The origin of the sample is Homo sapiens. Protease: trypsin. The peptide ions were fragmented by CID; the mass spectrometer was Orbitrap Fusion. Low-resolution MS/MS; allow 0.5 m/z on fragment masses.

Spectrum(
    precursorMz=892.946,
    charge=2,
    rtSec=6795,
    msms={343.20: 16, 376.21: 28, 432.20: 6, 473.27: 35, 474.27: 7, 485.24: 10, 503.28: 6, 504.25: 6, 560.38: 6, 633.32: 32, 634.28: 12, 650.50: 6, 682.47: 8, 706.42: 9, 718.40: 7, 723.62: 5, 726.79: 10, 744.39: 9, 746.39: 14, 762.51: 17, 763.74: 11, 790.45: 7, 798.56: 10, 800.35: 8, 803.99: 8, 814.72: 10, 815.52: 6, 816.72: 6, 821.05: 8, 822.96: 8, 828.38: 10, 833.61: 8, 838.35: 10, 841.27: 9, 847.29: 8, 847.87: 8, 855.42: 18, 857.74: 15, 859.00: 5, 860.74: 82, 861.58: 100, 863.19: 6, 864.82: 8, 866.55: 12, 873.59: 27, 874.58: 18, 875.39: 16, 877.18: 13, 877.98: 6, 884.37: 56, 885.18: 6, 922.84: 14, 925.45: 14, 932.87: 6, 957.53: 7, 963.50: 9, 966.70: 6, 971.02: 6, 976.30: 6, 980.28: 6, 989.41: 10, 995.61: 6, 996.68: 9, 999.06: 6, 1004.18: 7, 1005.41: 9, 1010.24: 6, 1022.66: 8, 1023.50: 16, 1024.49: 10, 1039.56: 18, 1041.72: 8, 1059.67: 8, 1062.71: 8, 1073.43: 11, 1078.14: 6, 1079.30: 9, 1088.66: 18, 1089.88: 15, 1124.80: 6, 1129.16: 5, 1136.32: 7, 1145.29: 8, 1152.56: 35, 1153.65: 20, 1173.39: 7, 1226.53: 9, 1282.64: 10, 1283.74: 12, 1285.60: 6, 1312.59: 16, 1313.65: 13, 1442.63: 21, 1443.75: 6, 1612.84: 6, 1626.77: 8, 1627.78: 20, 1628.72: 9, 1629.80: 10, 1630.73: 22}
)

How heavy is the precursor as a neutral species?
1783.877 Da, where the mass equals 2 times (m/z − 1.00728).

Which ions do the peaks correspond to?
376.21  y1 +K(tmt)
473.27  y2 +P
633.32  y3 +C(cam)
762.51  y4 +E
925.45  y5 +Y
1039.56  y6 +N
1282.64  y8 +GW
1442.63  y9 +C(cam)
343.20  b1 +(tmt)-I
503.28  b2 +C(cam)
560.38  b3 +G
746.39  b4 +W
1023.50  b6 +NY
1152.56  b7 +E
1312.59  b8 +C(cam)
744.39  y4-H2O
485.24  b2-H2O
1005.41  b6-H2O
718.40  a4
884.37  p-H2O^2
474.27  y2 M+1
634.28  y3 M+1
1024.49  b6 M+1
1153.65  b7 M+1
1313.65  b8 M+1
1443.75  y9 M+1

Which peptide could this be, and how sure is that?
(tmt)-IC(cam)GWNYEC(cam)PK(tmt) (99%)

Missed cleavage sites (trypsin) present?
The peptide contains none.

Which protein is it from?
3-hydroxy-3-methylglutaryl-coenzyme A reductase (HMGCR, P04035), residues 43 to 52.

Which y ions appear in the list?
y1, y2, y3, y4, y5, y6, y8 and y9.